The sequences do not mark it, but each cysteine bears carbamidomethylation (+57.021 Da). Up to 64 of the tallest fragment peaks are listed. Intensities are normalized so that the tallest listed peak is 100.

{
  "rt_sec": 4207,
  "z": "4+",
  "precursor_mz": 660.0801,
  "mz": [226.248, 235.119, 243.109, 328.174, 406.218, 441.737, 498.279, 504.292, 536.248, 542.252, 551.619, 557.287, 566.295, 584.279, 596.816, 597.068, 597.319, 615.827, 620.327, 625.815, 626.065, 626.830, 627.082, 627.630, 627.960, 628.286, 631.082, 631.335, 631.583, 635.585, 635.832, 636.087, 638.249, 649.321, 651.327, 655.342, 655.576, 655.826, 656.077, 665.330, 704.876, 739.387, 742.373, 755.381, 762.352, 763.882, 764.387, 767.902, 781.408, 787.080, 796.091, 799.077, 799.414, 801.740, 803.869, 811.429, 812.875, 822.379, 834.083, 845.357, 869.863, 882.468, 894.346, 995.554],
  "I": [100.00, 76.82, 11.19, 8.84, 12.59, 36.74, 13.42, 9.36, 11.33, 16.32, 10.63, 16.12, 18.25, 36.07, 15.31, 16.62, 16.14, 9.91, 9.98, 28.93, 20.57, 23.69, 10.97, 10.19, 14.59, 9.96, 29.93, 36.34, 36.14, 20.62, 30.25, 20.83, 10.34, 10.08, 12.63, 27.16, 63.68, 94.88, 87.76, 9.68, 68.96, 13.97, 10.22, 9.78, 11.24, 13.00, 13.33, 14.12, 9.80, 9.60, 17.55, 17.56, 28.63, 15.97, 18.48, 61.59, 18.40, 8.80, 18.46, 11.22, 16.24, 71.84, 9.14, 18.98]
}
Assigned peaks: 655.342 is y5, 328.174 is y5++, 811.429 is y7 +GV, 406.218 is y7++, 882.468 is y8 +A, 441.737 is y8++, 995.554 is y9 +I, 498.279 is y9++, 704.876 is y14++, 834.083 is y24+++, 625.815 is y24++++, 235.119 is b2 +HP, 504.292 is b5 +GVL, 739.387 is y15-H3PO4++, 566.295 is b11-H3PO4++, 762.352 is b15-H2O++, 812.875 is b16-H2O++, 635.585 is p-H3PO4++++, 655.576 is p-H2O++++, 655.826 is p-NH3++++, 626.065 is y24++++ isotope, 635.832 is p-H3PO4++++ isotope, 636.087 is p-H3PO4++++ 2nd isotope, 656.077 is p-NH3++++ isotope
Proposed sequence: HPGVLKDDVTS[+79.9663]PGGTTIAGVHELEK (tentative, 45%) / HPGVLKDDVTS[+79.9663]PGGTTIAGVHEIEK (tentative, 45%)
Mass alone cannot separate the I and L versions.
Neutral mass: 2636.291 Da

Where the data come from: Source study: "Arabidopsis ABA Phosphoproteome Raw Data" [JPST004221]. Source organism: Arabidopsis thaliana. Sample details: strain: Col-0; genotype: wild type; material: shoot; treatment: abscisic acid (ABA); dose: 50 µM; time: 90 min; extract: phosphopeptide enrichment (HAMMOC). Proteins were digested with trypsin. Mass spectrometer Q Exactive, fragmentation HCD.